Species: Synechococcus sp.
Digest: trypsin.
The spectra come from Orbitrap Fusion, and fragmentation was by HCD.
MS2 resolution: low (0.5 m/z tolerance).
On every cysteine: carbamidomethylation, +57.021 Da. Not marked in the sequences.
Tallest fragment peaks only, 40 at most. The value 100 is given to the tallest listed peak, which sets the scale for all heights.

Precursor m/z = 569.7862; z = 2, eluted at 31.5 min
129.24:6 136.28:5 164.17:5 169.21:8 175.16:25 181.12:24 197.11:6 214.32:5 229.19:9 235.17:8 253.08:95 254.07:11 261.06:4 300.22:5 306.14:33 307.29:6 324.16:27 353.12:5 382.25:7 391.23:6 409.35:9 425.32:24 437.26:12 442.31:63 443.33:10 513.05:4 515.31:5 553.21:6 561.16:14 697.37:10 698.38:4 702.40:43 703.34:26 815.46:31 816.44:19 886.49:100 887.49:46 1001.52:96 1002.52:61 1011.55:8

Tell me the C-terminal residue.
R = arginine.

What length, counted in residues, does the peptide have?
10 residues in total.

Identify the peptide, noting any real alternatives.
HDAIMEPVAR (confident, 99%)

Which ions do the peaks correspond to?
mz,ion
886.49,y8
1001.52,y9
253.08,b2
442.31,y4
1002.52,y9 isotope
887.49,y8 isotope
702.40,y6
306.14,b3-H2O
815.46,y7
324.16,b3
175.16,y1
425.32,y4-NH3
816.44,y7 isotope
437.26,b4
443.33,y4 isotope
697.37,b6
229.19,y2-NH3
409.35,a4
235.17,b2-H2O
553.21,y5-H2O
698.38,b6 isotope

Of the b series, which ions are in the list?
b2, b3, b4 and b6.

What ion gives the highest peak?
The annotation at m/z 886.49 is y8, which stands for the last 8 residues (AIMEPVAR), charge 1+.

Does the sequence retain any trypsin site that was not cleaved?
None.

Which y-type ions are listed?
y1, y4, y6, y7, y8 and y9.